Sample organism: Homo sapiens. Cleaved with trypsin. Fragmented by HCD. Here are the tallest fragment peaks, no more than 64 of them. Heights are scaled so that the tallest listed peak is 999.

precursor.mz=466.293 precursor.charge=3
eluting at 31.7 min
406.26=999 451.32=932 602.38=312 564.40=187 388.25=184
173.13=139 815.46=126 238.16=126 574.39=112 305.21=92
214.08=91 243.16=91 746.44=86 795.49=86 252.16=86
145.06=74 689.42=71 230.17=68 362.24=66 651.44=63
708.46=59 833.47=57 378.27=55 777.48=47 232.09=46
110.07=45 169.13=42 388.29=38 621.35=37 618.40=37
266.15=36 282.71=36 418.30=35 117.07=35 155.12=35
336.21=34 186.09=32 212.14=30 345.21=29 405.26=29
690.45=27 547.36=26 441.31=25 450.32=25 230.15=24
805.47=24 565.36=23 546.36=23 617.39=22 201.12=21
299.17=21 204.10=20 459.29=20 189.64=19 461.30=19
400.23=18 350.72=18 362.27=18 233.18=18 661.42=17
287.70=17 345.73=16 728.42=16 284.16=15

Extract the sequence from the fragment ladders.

The precursor m/z of 466.293 at charge 3+ translates to a neutral mass of 1395.857 Da.

Take water plus a proton (19.018) as the start and read the y series from the C-terminus:
y1 451.32: +432.30 = K(+304.21)
y2 564.40: +113.08 = L/I
y3 651.44: +87.04 = S
y4 708.46: +57.02 = G
y5 795.49: +87.03 = S
From the final y ion to the whole peptide (MH+): 601.37 = a stretch of undetermined residues

The b-ion series, read from the N-terminus, with a start of 1.007 (one proton):
b1 406.26: +405.25 = T with the terminal +304.21
b3 602.38: +196.12 = a gap (could be P + V, in either order)
b4 689.42: +87.04 = S
b5 746.44: +57.02 = G
b6 833.47: +87.03 = S
MH+ - H2O - last b ion: 545.38 = a gap (could be K(+304.21) + L/I, in either order)

Partial sequence: [TMTpro]-T[196.12 Da]SGSLK[TMTpro]. L is written for L/I.

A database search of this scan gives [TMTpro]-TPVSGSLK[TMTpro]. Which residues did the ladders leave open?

196.12 Da is PV, whose residues add up to 196.121.
Peptide mass: 1395.858 Da (calculated).

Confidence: firm
Peaks accounted for: 406.26 [b1] | 451.32 [y1] | 602.38 [b3] | 564.40 [y2] | 173.13 [internal SL-28] | 815.46 [b6-18] | 574.39 [a3] | 305.21 [tag ion] | 214.08 [internal SGS-18] | 746.44 [b5] | 795.49 [y5] | 145.06 [internal SG] | 689.42 [b4] | 651.44 [y3] | 708.46 [y4] | 833.47 [b6] | 378.27 [a1] | 777.48 [y5-18] | 232.09 [internal SGS] | 266.15 [internal PVS-18] | 282.71 [y2^2+] | 117.07 [internal SG-28] | 690.45 [y4-18] | 805.47 [a6] | 201.12 [internal SL] | 661.42 [a4] | 345.73 [y4-18^2+] | 728.42 [b5-18] | 284.16 [internal PVS]